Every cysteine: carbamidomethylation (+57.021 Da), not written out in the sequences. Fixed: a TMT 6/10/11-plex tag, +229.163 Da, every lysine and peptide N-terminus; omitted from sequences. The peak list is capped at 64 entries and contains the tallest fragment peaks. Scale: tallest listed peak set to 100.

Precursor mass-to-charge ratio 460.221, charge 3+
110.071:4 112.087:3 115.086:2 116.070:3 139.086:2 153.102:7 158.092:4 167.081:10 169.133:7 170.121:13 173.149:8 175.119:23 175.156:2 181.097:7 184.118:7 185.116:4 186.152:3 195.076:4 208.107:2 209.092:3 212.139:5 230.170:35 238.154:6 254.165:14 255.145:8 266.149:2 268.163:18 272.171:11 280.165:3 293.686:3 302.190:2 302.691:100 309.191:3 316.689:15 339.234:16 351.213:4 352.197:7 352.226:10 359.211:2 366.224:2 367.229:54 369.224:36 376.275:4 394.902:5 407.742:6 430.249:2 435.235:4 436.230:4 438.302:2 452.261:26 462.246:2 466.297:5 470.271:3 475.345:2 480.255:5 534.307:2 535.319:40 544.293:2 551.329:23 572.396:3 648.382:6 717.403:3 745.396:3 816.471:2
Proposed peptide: HVS[+79.9663]PVT[+79.9663]PPR, probability 0.99
Modifications: phosphorylation on S3 and phosphorylation on T6
Formula: C52[13C]4H94N15[15N]O20P2
Theoretical neutral mass: 1377.6410 Da
Intensity explained: 56%
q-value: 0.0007
Protein: Disintegrin and metalloproteinase domain-containing protein 9 (ADAM9, Q13443)
Species: Homo sapiens
Measured neutral mass: 1377.641 Da
Ions assigned: 175.119 (y1+), 272.171 (y2+), 369.224 (y3+), 185.116 (y3++), 367.229 (b1+), 184.118 (b1++), 466.297 (b2+), 158.092 (y1-NH3+), 255.145 (y2-NH3+), 351.213 (y3-H2O+), 352.197 (y3-NH3+), 452.261 (y4-H3PO4+), 551.329 (y5-H3PO4+), 648.382 (y6-H3PO4+), 535.319 (b3-H3PO4+), 268.163 (b3-H3PO4++), 316.689 (b4-H3PO4++), 366.224 (b5-H3PO4++), 339.234 (a1+), 438.302 (a2+), 110.071 (immonium H), 112.087 (immonium R-NH3), 230.170 (cleaved tag)

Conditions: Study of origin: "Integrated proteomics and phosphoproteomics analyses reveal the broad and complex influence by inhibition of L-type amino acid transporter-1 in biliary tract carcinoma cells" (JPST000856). Species of origin: Homo sapiens. Recorded for this sample: strain: HuCCT1; material: biliary tract cancer cells; extract: IMAC phosphopeptide enrichment. Digestion protease: trypsin. These spectra were measured on Q Exactive.